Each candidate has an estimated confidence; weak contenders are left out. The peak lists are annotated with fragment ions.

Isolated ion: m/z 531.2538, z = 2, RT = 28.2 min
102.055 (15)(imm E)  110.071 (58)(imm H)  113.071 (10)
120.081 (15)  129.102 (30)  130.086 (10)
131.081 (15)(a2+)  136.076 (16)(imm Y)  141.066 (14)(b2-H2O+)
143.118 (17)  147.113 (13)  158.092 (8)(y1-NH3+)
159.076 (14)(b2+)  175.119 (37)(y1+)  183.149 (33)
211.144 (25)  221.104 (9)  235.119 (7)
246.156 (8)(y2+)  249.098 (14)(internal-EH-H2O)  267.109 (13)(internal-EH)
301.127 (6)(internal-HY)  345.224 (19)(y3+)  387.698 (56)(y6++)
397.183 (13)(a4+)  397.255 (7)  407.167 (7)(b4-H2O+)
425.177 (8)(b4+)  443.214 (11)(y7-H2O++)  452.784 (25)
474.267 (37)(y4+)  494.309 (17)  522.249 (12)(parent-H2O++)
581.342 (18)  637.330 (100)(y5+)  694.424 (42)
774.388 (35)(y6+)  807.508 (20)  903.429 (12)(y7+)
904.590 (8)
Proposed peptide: GTEHYEVAR - very strong, 99%
Modifications: none
Molecular formula: C45H68N14O16
Share of listed intensity explained: 63%
Measured neutral mass: 1060.493 Da
Order taken from the database: G1-T2

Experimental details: organism=Equus caballus. Sample details: material: embryo (conceptus). Enzyme: trypsin. Instrument used: Q Exactive HF. Fragmentation used: HCD.